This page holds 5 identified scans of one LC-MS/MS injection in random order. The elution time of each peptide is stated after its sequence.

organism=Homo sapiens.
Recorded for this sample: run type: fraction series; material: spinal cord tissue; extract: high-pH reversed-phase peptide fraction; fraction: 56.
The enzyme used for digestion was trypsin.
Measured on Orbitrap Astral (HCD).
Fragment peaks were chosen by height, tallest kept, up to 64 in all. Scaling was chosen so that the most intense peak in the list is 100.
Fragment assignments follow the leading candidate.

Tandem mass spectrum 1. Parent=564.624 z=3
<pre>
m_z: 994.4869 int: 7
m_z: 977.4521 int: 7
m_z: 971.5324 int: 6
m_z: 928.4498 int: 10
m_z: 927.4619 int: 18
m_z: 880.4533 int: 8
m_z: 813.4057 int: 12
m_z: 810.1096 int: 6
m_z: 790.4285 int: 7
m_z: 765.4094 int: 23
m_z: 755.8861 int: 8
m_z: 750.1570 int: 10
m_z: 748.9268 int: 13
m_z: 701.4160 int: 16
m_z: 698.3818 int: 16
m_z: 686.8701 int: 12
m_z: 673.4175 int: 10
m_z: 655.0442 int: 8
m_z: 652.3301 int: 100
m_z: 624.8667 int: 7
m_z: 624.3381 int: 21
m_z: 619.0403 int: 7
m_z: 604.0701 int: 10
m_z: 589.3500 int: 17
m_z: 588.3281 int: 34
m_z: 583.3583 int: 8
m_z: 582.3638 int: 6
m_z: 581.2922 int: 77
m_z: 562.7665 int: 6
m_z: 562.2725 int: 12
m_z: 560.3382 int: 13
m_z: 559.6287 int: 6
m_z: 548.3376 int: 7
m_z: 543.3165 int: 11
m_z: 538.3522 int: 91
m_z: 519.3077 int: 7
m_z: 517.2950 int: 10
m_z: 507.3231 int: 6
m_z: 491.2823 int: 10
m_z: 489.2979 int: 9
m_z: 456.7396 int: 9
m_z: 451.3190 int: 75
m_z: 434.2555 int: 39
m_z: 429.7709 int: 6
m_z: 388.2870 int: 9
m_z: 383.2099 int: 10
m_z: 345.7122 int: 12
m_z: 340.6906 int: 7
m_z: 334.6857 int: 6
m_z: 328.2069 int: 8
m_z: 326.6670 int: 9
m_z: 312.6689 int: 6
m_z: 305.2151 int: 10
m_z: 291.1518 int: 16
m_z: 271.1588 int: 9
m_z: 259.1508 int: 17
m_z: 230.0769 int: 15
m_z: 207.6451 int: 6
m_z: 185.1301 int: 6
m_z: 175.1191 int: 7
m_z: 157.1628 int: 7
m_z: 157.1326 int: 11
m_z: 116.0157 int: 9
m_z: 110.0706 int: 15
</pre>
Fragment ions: 157.1326 [internal-AI-28], 185.1301 [internal-AI], 230.0769 [internal-ND], 305.2151 [intact tag], 340.6906 [y3-18^2+], 434.2555 [b1], 451.3190 [y1], 517.2950 [b2-64], 538.3522 [y2], 581.2922 [b2], 588.3281 [b3-64], 624.3381 [a3], 652.3301 [b3], 698.3818 [y3], 701.4160 [b4-64], 765.4094 [b4], 813.4057 [y4], 927.4619 [y5], 977.4521 [b6-17], 994.4869 [b6]
Proposed peptide: [+304.2071]-EM[+15.9949]AINDC[+57.0215]SK[+304.2071] (prob. 99%)
tR = 2.1 min

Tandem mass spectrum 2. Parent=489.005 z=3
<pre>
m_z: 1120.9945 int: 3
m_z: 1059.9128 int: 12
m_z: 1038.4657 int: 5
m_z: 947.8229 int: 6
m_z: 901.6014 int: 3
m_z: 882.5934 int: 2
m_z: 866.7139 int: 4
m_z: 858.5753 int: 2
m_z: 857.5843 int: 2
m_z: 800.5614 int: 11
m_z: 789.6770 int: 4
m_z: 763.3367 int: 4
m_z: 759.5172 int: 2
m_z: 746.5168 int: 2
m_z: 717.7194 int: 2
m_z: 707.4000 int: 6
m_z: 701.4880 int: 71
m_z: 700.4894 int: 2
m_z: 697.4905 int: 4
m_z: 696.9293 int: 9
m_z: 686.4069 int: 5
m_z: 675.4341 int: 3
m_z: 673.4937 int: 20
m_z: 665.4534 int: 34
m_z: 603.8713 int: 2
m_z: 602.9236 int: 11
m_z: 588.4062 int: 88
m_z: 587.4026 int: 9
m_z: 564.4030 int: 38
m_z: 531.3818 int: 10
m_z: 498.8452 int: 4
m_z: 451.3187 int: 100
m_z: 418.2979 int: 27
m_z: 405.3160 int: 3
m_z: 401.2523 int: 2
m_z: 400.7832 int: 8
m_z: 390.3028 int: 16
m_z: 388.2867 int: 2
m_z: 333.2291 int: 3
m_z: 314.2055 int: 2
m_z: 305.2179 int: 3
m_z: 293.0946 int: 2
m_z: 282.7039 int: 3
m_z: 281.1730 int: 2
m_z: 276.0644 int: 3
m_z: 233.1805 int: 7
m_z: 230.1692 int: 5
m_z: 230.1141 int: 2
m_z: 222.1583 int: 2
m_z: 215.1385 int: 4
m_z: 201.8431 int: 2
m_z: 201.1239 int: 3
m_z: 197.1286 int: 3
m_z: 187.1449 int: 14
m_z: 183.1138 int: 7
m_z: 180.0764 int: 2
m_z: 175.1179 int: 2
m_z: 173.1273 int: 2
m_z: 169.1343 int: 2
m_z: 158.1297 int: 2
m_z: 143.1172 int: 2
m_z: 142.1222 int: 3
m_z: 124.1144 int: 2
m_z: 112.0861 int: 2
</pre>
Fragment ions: 173.1273 [internal-VT-28], 183.1138 [internal-VT-18], 187.1449 [internal-TL-28], 197.1286 [internal-TL-18], 201.1239 [internal-VT], 215.1385 [internal-TL], 282.7039 [y2^2+], 314.2055 [internal-IVT], 333.2291 [y3^2+], 390.3028 [a1], 418.2979 [b1], 451.3187 [y1], 531.3818 [b2], 564.4030 [y2], 588.4062 [b3], 665.4534 [y3], 673.4937 [a4], 701.4880 [b4], 746.5168 [y4-18], 800.5614 [b5], 901.6014 [b6]
Proposed peptide: [+304.2071]-LIGIVTLK[+304.2071] (prob. 99%)
tR = 12.7 min

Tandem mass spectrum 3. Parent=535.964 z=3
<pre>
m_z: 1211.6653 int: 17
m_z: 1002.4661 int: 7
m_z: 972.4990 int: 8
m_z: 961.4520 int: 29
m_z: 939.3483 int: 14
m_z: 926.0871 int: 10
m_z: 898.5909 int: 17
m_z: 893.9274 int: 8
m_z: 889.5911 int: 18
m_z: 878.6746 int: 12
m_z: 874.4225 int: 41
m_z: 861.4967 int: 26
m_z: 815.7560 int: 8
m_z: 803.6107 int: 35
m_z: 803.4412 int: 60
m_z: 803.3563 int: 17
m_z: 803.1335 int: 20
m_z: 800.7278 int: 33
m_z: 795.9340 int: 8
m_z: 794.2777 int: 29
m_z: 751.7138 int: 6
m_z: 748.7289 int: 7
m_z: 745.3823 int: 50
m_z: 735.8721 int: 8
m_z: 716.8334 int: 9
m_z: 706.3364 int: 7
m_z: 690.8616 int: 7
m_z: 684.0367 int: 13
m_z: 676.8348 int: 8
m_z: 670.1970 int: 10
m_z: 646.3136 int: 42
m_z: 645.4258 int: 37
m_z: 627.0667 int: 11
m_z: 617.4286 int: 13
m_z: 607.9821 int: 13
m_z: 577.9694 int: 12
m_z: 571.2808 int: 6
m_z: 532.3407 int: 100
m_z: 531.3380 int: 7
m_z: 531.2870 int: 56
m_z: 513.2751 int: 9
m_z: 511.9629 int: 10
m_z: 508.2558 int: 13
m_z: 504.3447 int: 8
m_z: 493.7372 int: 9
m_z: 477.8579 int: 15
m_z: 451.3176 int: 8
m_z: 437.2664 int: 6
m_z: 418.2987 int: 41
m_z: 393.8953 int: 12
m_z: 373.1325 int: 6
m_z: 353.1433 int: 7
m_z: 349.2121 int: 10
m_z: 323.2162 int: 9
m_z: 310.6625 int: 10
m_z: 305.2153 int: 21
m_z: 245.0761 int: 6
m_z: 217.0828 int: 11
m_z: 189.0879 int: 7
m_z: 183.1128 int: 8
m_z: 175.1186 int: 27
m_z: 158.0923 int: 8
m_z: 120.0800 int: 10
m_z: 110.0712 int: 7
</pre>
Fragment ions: 158.0923 [y1-17], 175.1186 [y1], 189.0879 [internal-SE-28], 217.0828 [internal-SE], 245.0761 [internal-DE], 305.2153 [intact tag], 373.1325 [internal-DEQ], 418.2987 [b1], 504.3447 [a2], 513.2751 [y4-18], 531.2870 [y4], 532.3407 [b2], 617.4286 [a3], 645.4258 [b3], 646.3136 [y5], 745.3823 [y6], 803.4412 [p^2+], 861.4967 [b5], 874.4225 [y7], 961.4520 [y8]
Proposed peptide: [+304.2071]-LNISEVDEQVR (prob. 99%)
tR = 6.6 min

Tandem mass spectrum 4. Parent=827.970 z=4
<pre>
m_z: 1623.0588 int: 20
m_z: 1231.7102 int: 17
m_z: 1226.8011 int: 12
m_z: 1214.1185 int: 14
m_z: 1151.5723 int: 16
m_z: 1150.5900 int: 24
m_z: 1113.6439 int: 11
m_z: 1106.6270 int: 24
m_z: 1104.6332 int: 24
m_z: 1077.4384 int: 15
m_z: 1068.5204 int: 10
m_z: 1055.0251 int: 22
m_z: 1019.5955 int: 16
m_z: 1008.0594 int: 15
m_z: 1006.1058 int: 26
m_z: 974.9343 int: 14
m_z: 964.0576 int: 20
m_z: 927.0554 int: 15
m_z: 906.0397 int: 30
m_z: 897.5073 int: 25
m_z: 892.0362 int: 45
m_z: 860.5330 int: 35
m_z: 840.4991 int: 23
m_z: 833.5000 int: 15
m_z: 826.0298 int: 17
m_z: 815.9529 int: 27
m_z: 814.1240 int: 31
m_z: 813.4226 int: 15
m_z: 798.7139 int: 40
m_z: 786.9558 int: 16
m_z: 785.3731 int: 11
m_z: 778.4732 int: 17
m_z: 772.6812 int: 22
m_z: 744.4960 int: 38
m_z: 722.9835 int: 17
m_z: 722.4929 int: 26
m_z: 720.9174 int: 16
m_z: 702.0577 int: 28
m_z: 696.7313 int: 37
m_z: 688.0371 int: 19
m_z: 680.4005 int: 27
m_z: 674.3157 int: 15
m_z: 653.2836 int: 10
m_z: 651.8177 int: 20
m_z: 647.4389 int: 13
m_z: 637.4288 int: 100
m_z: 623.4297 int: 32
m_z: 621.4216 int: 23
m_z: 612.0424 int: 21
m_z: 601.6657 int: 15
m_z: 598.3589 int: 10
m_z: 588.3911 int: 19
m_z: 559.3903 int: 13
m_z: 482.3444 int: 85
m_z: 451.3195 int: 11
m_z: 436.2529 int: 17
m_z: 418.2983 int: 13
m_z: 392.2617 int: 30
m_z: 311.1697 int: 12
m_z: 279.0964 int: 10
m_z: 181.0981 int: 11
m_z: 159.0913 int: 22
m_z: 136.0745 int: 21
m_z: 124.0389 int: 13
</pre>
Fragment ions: 136.0745 [immonium Y], 159.0913 [immonium W], 311.1697 [internal-PGGV], 418.2983 [b1], 451.3195 [y1], 482.3444 [b3^2+], 559.3903 [b5^2+], 598.3589 [y2], 637.4288 [b7^2+], 647.4389 [y3-64], 744.4960 [b9^2+], 826.0298 [b10^2+], 833.5000 [y5-64], 897.5073 [y5], 906.0397 [b11^2+], 1019.5955 [b13^2+], 1104.6332 [b15-18^2+], 1113.6439 [b15^2+]
Proposed peptide: [+304.2071]-LLK[+304.2071]PGGVLTYC[+57.0215]NLTSWGELM[+15.9949]K[+304.2071] (prob. 99%)
tR = 13.6 min

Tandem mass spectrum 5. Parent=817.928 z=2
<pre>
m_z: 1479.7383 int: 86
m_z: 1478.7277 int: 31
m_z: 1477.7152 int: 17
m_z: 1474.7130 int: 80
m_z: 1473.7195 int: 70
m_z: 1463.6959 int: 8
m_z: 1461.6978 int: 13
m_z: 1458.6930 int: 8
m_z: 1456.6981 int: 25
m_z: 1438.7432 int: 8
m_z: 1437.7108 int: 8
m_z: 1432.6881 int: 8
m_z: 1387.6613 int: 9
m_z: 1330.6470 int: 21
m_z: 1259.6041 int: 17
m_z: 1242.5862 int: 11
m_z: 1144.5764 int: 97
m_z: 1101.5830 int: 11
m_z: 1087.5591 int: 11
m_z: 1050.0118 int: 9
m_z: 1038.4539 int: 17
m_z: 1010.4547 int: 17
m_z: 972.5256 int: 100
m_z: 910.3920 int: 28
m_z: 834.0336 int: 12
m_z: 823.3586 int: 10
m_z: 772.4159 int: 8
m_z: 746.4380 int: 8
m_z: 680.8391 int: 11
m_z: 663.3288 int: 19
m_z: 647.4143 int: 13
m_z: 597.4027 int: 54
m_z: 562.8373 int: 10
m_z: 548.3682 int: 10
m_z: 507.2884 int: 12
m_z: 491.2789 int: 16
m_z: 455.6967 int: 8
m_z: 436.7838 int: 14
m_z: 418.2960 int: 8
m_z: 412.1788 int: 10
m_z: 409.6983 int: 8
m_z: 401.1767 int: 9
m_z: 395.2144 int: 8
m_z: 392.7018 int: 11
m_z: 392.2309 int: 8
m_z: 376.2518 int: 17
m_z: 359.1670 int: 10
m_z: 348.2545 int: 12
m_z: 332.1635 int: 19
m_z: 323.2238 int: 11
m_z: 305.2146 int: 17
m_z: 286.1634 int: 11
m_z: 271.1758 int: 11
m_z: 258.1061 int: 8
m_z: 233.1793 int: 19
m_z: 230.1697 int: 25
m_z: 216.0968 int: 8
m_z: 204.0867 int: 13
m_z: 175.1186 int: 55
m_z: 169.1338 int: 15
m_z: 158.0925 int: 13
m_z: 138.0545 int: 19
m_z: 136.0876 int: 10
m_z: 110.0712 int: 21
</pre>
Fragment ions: 158.0925 [y1-17], 175.1186 [y1], 271.1758 [y2-17], 305.2146 [intact tag], 348.2545 [a1], 376.2518 [b1], 491.2789 [b2], 597.4027 [y5], 663.3288 [b4], 823.3586 [b5], 910.3920 [b6], 972.5256 [y8], 1010.4547 [a7], 1038.4539 [b7], 1087.5591 [y9], 1144.5764 [y10], 1242.5862 [y11-17], 1259.6041 [y11]
Proposed peptide: [+304.2071]-ADGDC[+57.0215]SQPVLLR (prob. 99%)
tR = 4.3 min